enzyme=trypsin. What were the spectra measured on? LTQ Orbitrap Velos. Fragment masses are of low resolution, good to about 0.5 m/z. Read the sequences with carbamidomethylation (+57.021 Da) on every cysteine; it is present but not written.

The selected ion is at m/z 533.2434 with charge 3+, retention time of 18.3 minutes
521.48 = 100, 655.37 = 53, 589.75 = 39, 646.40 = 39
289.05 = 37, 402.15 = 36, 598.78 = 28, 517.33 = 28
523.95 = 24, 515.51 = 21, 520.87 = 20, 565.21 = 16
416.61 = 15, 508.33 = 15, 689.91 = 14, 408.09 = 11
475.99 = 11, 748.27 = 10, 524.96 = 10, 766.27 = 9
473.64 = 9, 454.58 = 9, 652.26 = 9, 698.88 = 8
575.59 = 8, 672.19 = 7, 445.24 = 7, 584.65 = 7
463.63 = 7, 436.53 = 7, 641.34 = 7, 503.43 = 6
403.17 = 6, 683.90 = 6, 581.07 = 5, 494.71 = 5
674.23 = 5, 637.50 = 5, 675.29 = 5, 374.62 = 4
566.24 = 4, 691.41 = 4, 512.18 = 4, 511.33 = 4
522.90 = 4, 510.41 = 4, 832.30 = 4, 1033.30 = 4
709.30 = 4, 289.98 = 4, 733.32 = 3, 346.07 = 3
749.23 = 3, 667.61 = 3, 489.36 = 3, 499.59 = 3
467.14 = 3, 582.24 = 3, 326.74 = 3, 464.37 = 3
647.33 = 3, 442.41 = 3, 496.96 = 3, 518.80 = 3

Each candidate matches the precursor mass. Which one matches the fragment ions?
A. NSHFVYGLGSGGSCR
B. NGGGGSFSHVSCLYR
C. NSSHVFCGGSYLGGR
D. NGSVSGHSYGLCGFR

C
b and y ions matched in the spectrum: 4 for A, 3 for B, 20 for C and 6 for D.

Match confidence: 99%
Labelled peaks:
402.15  y4
565.21  y5 +Y
652.26  y6 +S
709.30  y7 +G
766.27  y8 +G
463.63  y9^2 +C
698.88  y13^2
672.19  b6
832.30  b7 +C
416.61  b7^2
445.24  b8^2 +G
473.64  b9^2 +G
1033.30  b10 +S
517.33  b10^2
598.78  b11^2 +Y
683.90  b13^2 +LG
748.27  y8-H2O
454.58  y9-H2O^2
689.91  y13-H2O^2
508.33  b10-H2O^2
589.75  b11-H2O^2
289.05  y3 or b3
646.40  b12-H2O^2 or y12-H2O^2
655.37  y12^2 or b12^2
403.17  y4 iso1
566.24  y5 iso1